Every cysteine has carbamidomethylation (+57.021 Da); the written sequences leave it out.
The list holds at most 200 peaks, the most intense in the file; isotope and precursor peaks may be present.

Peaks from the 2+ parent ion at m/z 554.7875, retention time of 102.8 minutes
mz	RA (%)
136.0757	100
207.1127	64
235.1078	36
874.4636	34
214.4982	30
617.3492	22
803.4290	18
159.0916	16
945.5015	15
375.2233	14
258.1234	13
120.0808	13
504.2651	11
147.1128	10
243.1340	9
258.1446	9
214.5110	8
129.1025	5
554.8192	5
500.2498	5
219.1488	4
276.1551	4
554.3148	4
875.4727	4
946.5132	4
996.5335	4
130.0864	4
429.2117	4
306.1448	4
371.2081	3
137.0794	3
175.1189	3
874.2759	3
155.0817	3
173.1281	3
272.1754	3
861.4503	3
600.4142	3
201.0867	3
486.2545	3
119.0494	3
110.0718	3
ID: YAAWLEVEK
Conf.: very strong, 99%
Formula: C53H77N11O15; Theoretical neutral mass: 1107.5601 Da; Intensity explained: 81%; Order not shown by the fragments: none
Explained peaks: {"147.11": "y1", "276.16": "y2", "375.22": "y3", "504.27": "y4", "617.35": "y5", "803.43": "y6", "874.46": "y7", "945.50": "y8", "235.11": "b2", "306.14": "b3", "129.10": "y1-H2O", "130.09": "y1-NH3", "258.14": "y2-H2O", "486.25": "y4-H2O", "207.11": "a2", "243.13": "int(LE)", "258.12": "int(AW)", "371.21": "int(AWL)", "429.21": "int(WLE)", "500.25": "int(AWLE)", "136.08": "Y immonium", "159.09": "W immonium", "137.08": "Y immonium+i", "875.47": "y7+i", "946.51": "y8+i"}

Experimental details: Experimental condition: organism: microbial mat metagenome (Epsilon- and Gammaproteobacteria); material: filamentous microbial biofilm; setting: shallow-water marine gas vent, about 3 m depth; extract: total protein, Laemmli buffer and urea, in-gel trypsin digest; method: label-free nanoLC-MS/MS, C18, Q Exactive HF, data-dependent acquisition. Digestion was done with trypsin.